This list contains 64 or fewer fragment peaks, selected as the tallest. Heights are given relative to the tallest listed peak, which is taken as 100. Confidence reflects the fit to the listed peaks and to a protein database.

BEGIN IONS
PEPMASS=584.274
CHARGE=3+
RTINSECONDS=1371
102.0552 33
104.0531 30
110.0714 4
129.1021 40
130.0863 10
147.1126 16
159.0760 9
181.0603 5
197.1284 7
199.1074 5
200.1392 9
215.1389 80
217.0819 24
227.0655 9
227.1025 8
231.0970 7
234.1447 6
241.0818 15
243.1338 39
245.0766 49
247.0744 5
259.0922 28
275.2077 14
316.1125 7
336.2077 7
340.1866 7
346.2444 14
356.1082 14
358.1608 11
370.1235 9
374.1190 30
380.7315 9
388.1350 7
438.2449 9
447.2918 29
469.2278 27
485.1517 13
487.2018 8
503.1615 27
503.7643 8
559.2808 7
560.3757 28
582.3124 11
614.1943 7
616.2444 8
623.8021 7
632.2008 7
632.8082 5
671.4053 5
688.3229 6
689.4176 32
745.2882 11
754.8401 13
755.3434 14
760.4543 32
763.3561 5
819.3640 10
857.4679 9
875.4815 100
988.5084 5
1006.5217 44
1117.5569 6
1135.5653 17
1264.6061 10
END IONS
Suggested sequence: LEDEEEMN[+0.9840]AELTAKK (confidence 99%)
Elemental formula: C72H119N17O31S | Calculated mass: 1749.7979 Da | Matched intensity: 89% | Stretches of unproven order: none
Marked peaks:
875.48,y8
215.14,a2
245.08,internal-ED
1006.52,y9
129.10,y1-H2O
243.13,b2
102.06,imm. E
760.45,y7
689.42,y6
104.05,imm. M
374.12,internal-EDE
447.29,y4
259.09,internal-EE
560.38,y5
503.16,internal-EDEE
217.08,internal-ED-CO
1135.57,y10
147.11,y1
241.08,internal-EE-H2O
755.34,y13^2 13C
275.21,y2
346.24,y3
356.11,internal-EDE-H2O
754.84,y13^2
745.29,b6
358.16,b3
819.36,y14^2
130.09,y1-NH3
1264.61,y11
438.24,y8^2
857.47,y8-H2O
380.73,y7^2
200.14,internal-AK
370.12,internal-EEE-H2O
227.07,internal-ED-H2O
616.24,b5
503.76,y9^2
487.20,b4
336.21,y6-H2O^2
388.14,internal-EEE
623.80,y11-H2O^2
559.28,y10-H2O^2
231.10,internal-EE-CO
316.11,internal-N[+0.9840]AE
1117.56,y10-H2O
688.32,y12-H2O^2
632.81,y11^2
988.51,y9-H2O
671.41,y6-H2O
247.07,internal-MN[+0.9840]

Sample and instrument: Taxon: Homo sapiens. The sample: material: right atrium biopsy; clinical group: mitral valve regurgitation; fraction: 5. The proteins underwent trypsin digestion. Fragmentation: HCD; instrument: Q Exactive.